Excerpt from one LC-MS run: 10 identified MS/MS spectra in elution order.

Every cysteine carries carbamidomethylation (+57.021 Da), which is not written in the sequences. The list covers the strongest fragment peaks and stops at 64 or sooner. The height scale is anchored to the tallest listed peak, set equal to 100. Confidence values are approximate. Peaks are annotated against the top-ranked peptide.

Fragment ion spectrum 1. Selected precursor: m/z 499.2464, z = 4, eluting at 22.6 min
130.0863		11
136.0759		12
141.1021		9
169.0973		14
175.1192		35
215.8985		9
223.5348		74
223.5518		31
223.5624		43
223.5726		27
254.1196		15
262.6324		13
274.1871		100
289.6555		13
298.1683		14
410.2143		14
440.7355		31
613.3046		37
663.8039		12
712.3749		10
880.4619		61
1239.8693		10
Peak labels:
175.1192	y1 +R
274.1871	y2 +V
613.3046	y5 +HSD
712.3749	y6 +V
880.4619	y8 +PA
440.7355	y8(2+)
410.2143	b4
262.6324	b5(2+) +N
169.0973	b2-17
254.1196	b5-17(2+)
Sequence: KGSHNVSSTSEPAVHSDVR 90%
Chemical formula: C81H132N28O31 | Theoretical neutral mass: 1992.9613 Da | Error: -2.4 ppm | Protein match: Clustered mitochondria protein homolog (KK1_029102, A0A151S327) | Residues: 12-30

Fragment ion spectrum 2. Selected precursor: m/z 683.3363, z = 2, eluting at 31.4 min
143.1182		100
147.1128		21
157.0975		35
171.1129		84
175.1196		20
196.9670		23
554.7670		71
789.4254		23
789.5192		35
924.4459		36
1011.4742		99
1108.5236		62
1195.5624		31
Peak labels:
147.1128	y1 +K
924.4459	y8
1011.4742	y9 +S
1108.5236	y10 +P
554.7670	y10(2+)
1195.5624	y11 +S
171.1129	b2 +AV
143.1182	a2
Sequence: AVSPSENQYTAAK 90%
Chemical formula: C58H92N16O22 | Theoretical neutral mass: 1364.6572 Da | Error: +0.6 ppm | Protein match: RING-type E3 ubiquitin transferase (KK1_000163, A0A151SGX4) | Residues: 340-352

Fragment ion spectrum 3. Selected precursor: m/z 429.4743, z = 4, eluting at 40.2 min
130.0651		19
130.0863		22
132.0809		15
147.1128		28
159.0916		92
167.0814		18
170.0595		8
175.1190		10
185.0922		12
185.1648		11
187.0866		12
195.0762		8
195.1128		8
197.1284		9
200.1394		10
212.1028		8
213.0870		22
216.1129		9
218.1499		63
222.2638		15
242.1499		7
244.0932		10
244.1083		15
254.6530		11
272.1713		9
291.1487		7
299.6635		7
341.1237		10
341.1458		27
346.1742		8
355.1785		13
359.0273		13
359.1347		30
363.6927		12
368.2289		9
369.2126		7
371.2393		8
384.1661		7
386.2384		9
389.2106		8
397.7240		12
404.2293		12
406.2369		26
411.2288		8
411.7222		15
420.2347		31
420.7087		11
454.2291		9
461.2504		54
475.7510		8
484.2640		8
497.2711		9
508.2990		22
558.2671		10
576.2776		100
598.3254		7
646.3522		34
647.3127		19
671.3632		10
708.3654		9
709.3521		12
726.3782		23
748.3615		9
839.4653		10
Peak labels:
147.1128	y1 +K
218.1499	y2 +A
404.2293	y3 +W
461.2504	y4 +G
576.2776	y5 +D
647.3127	y6 +A
748.3615	y7 +T
386.2384	b3 +KKE
242.1499	b4(2+) +P
598.3254	b5 +D
299.6635	b5(2+)
726.3782	b6 +Q
363.6927	b6(2+)
839.4653	b7 +L
420.2347	b7(2+)
484.2640	b8(2+) +Q
130.0863	y1-17
200.1394	y2-18
558.2671	y5-18
368.2289	b3-18
369.2126	b3-17
291.1487	b5-17(2+)
708.3654	b6-18
709.3521	b6-17
355.1785	b6-17(2+)
411.2288	b7-18(2+)
411.7222	b7-17(2+)
475.7510	b8-17(2+)
185.0922	PD-28 internal
213.0870	PD internal
216.1129	GW-28 internal
244.0932	DQ internal
244.1083	GW internal
341.1458	PDQ internal
359.1347	DGW internal
454.2291	PDQL internal
159.0916	Imm-W
Sequence: KKEPDQLQTADGWAK 99%
Chemical formula: C75H119N21O25 | Theoretical neutral mass: 1713.8686 Da | Error: -0.3 ppm | Protein match: Photosystem I reaction center subunit XI, chloroplastic (KK1_018747, A0A151TAU0) | Residues: 170-184

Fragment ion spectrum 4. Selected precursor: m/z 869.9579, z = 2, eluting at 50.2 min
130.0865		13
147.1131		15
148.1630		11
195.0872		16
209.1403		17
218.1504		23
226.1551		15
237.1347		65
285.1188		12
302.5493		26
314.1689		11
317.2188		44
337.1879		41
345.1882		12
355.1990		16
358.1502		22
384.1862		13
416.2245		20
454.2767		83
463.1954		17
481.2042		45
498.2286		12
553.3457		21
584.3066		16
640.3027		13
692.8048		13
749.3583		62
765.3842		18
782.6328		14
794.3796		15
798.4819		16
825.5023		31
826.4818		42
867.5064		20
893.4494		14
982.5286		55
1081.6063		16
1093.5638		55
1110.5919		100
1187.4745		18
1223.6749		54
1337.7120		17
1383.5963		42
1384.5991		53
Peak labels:
147.1131	y1 +K
218.1504	y2 +A
317.2188	y3 +V
454.2767	y4 +H
553.3457	y5 +V
867.5064	y8 +NSL
982.5286	y9 +D
1110.5919	y10 +Q
1223.6749	y11 +I
1337.7120	y12 +N
130.0865	y1-17
1093.5638	y10-17
384.1862	b5-18
498.2286	b6-18
209.1403	VH-28 internal
237.1347	VH internal
Sequence: VGSGTNIQDNSLVHVAK 99%
Chemical formula: C73H123N23O26 | Theoretical neutral mass: 1737.9010 Da | Error: +0.2 ppm

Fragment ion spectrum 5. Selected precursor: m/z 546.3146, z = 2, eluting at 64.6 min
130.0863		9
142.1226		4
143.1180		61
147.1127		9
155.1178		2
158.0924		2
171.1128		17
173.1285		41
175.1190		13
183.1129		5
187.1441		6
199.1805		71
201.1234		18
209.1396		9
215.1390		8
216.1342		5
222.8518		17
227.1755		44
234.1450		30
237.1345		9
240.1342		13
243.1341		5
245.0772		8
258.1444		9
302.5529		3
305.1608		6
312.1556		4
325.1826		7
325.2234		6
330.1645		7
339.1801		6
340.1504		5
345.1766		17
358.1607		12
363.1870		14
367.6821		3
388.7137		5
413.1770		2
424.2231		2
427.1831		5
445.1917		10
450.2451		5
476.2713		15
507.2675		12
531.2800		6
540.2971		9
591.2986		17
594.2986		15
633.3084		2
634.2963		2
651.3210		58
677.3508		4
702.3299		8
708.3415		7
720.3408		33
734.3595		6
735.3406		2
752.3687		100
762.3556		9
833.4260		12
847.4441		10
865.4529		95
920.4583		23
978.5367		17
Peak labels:
175.1190	y1 +R
450.2451	y4 +GAF
507.2675	y5 +G
594.2986	y6 +S
651.3210	y7 +G
752.3687	y8 +T
865.4529	y9 +L
978.5367	y10 +L
227.1755	b2 +IL
158.0924	y1-17
305.1608	y2-17
633.3084	y7-18
634.2963	y7-17
734.3595	y8-18
735.3406	y8-17
367.6821	y8-18(2+)
847.4441	y9-18
424.2231	y9-18(2+)
199.1805	a2
187.1441	LT-28 internal
215.1390	LT internal
Sequence: ILLTGSGGAFR 99%
Chemical formula: C49H82N14O14 | Theoretical neutral mass: 1090.6135 Da | Error: +1.1 ppm | Protein match: 1-deoxy-D-xylulose-5-phosphate reductoisomerase (KK1_043698, A0A151QY97) | Residues: 248-258
Apparently also in the isolation window: GLSLEDIESK, 2+, precursor 545.79. Ions: y1 147.1127, b2 171.1128, y2 234.1450, b3 258.1444, y3 363.1870, y4 476.2713, y5 591.2986, y6 720.3408, y7 833.4260, y8 920.4583

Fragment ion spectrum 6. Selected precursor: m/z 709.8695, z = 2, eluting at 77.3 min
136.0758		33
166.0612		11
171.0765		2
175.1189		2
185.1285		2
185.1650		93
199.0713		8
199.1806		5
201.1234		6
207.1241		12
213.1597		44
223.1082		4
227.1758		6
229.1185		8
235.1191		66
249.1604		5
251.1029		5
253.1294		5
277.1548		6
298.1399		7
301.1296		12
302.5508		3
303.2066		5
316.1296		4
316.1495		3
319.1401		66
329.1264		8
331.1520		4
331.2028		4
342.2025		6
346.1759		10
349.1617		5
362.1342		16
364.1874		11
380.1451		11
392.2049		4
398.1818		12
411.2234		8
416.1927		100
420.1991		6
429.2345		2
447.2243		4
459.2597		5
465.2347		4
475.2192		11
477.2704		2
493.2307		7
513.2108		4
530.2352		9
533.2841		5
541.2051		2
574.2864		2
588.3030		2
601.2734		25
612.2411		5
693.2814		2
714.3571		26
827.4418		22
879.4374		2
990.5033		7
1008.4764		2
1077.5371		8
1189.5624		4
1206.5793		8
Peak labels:
319.1401	y2 +HY
416.1927	y3 +P
530.2352	y4 +N
601.2734	y5 +A
714.3571	y6 +L
827.4418	y7 +L
990.5033	y8 +Y
1077.5371	y9 +S
1206.5793	y10 +E
213.1597	b2 +LV
342.2025	b3 +E
429.2345	b4 +S
301.1296	y2-18
398.1818	y3-18
513.2108	y4-17
1189.5624	y10-17
411.2234	b4-18
574.2864	b5-18
185.1650	a2
185.1285	LA internal
199.1806	LL-28 internal
201.1234	VE-28 internal
207.1241	PH-28 internal
223.1082	SY-28 internal
227.1758	LL internal
229.1185	VE internal
235.1191	PH internal
249.1604	YL-28 internal
251.1029	SY internal
277.1548	YL internal
298.1399	VES-18 internal
316.1495	VES internal
346.1759	SYL-18 internal
349.1617	NPH internal
362.1342	ESY-18 internal
364.1874	SYL internal
380.1451	ESY internal
420.1991	ANPH internal
477.2704	SYLL internal
493.2307	ESYL internal
136.0758	Imm-Y
Sequence: LVESYLLANPHY 99%
Chemical formula: C67H99N15O19 | Theoretical neutral mass: 1417.7242 Da | Error: +0.2 ppm | Protein match: Bet v I/Major latex protein domain-containing protein (KK1_031062, A0A151RXK1) | Residues: 142-153

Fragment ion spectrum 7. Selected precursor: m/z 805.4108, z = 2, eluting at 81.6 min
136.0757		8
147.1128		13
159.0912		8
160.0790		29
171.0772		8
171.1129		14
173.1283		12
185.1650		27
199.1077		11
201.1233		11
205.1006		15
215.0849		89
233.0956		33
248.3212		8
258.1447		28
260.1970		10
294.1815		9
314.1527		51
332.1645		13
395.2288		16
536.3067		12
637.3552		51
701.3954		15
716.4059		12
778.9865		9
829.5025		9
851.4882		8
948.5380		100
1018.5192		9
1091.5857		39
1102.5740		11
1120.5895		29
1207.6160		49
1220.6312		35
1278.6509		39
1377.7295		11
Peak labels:
147.1128	y1 +K
260.1970	y2 +L
536.3067	y4 +FE
637.3552	y5 +T
851.4882	y7 +TL
948.5380	y8 +P
1120.5895	y10 +GD
1207.6160	y11 +S
1278.6509	y12 +A
1377.7295	y13 +V
233.0956	b2 +MT
332.1645	b3 +V
1102.5740	y10-18
215.0849	b2-18
314.1527	b3-18
205.1006	a2
171.1129	VA internal
173.1283	TV-28 internal
199.1077	PT internal
201.1233	TV internal
258.1447	VAS internal
Sequence: MTVASGDPTLTFELK 99%
Chemical formula: C71H116N16O24S | Theoretical neutral mass: 1608.8069 Da | Error: +0.1 ppm | Protein match: AP-2 complex subunit alpha (KK1_031930, A0A151RV94) | Residues: 959-973

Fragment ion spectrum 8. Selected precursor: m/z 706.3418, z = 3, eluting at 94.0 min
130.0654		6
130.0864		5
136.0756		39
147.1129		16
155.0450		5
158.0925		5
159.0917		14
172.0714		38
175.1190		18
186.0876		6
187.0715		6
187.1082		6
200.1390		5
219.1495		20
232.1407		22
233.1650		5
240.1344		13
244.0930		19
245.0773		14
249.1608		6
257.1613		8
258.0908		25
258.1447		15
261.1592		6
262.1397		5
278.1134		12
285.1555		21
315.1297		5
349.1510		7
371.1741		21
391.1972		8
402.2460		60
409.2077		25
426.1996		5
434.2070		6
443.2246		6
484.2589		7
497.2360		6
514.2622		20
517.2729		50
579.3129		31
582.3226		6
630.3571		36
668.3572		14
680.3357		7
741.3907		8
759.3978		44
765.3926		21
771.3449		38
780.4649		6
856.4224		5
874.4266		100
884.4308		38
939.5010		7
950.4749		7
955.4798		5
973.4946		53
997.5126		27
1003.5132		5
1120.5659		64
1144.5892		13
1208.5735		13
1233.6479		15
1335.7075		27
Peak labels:
147.1129	y1 +K
262.1397	y2 +D
409.2077	y3 +F
579.3129	y5 +GL
765.3926	y6 +W
950.4749	y8 +GQ
1208.5735	y11 +GSN
172.0714	b2 +GN
285.1555	b3 +I
130.0864	y1-17
391.1972	y3-18
155.0450	b2-17
257.1613	a3
349.1510	YNA internal
136.0756	Imm-Y
159.0917	Imm-W
Sequence: GNILYNAYGSNGQWGLFDK 99%
Chemical formula: C97H137N25O29 | Theoretical neutral mass: 2116.0014 Da | Error: +1.0 ppm | Protein match: Thylakoid lumenal 29 kDa protein, chloroplastic (KK1_005204, A0A151U028) | Residues: 208-226
Apparently also in the isolation window: AKENAPCIIFVDEIDAVGR, 3+, precursor 706.36. Ions: y1 175.1190, b2 200.1390, y2 232.1407, y4 402.2460, b4 443.2246, b5 514.2622, y5 517.2729, y6 630.3571, y7 759.3978, b7 771.3449, y8 874.4266, b8 884.4308, y9 973.4946, b9 997.5126, y10 1120.5659, b10 1144.5892, y11 1233.6479

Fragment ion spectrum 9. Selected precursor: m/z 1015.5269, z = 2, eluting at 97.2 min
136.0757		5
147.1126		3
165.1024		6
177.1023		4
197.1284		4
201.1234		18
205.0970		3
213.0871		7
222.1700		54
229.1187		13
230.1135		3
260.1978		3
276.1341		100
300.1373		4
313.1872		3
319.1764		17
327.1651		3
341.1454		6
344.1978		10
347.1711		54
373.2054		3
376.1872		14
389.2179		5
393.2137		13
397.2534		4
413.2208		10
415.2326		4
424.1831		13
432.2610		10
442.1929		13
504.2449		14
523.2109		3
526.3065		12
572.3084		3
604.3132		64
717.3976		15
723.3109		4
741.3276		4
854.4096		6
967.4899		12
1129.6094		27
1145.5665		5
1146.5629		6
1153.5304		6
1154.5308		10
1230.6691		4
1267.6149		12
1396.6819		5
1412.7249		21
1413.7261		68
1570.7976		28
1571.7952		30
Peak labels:
147.1126	y1 +K
604.3132	y5
717.3976	y6 +I
1129.6094	y10
1230.6691	y11 +T
1570.7976	y14 +PDQ
276.1341	b3 +AGF
347.1711	b4 +A
319.1764	a4
300.1373	PAM internal
327.1651	QTP internal
341.1454	PDQ internal
389.2179	GFAI internal
413.2208	PAMI internal
442.1929	PDQT internal
526.3065	PAMII internal
1571.7952	y14 isotope
Sequence: AGFAIPDQTPAMIIPTQMK 90%
Chemical formula: C91H148N22O26S2 | Theoretical neutral mass: 2029.0377 Da | Error: +0.8 ppm | Protein match: Actin-related protein 7 (KK1_021546, A0A151TLJ8) | Residues: 15-33

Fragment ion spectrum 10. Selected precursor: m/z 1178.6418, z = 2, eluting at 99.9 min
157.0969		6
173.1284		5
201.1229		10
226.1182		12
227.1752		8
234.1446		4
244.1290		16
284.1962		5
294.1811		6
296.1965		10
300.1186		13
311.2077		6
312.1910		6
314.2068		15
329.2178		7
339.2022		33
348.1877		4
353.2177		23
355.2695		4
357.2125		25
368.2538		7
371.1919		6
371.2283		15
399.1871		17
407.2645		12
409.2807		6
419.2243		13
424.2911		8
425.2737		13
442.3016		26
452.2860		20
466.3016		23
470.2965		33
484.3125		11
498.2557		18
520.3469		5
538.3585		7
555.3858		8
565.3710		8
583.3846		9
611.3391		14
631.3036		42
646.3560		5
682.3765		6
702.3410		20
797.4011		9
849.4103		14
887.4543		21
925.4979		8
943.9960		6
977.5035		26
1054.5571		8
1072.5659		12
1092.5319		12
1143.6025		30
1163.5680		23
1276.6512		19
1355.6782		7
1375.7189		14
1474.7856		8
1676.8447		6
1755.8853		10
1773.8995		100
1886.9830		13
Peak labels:
234.1446	y2 +SK
348.1877	y3 +N
419.2243	y4 +A
631.3036	y6 +PD
702.3410	y7 +A
849.4103	y8 +F
977.5035	y9 +K
1092.5319	y10 +D
1163.5680	y11 +A
1276.6512	y12 +I
1375.7189	y13 +V
1474.7856	y14 +V
1676.8447	y16 +SD
1773.8995	y17 +P
887.4543	y17(2+)
1886.9830	y18 +L
943.9960	y18(2+)
157.0969	b2 +GV
244.1290	b3 +S
357.2125	b4 +L
470.2965	b5 +L
583.3846	b6 +L
1755.8853	y17-18
226.1182	b3-18
339.2022	b4-18
452.2860	b5-18
565.3710	b6-18
329.2178	a4
442.3016	a5
555.3858	a6
173.1284	SL-28 internal
201.1229	SL internal
227.1752	LL internal
284.1962	VIA internal
296.1965	SLL-18 internal
300.1186	PSD internal
314.2068	SLL internal
399.1871	PSDV internal
498.2557	PSDVV internal
611.3391	PSDVVI internal
Sequence: GVSLLLPSDVVIADKFAPDANSK 99%
Chemical formula: C106H174N26O34 | Theoretical neutral mass: 2355.2686 Da | Error: +0.2 ppm | Protein match: Phosphoglycerate kinase (KK1_046179, A0A151QRT5) | Residues: 340-362

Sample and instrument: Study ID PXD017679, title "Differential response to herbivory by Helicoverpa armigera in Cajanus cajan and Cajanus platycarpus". The sample was taken from Cajanus cajan. Leaf proteomes of pod borer susceptible Cajanus cajan and resistant wild relative Cajanus platycarpus are compared after Helicoverpa armigera herbivory. The design likely includes control and herbivore-fed leaves at time points such as 96 h. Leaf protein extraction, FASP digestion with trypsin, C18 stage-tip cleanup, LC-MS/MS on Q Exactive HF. Sample details: material: leaf. The proteins had been digested by trypsin. Instrument of acquisition: Q Exactive HF.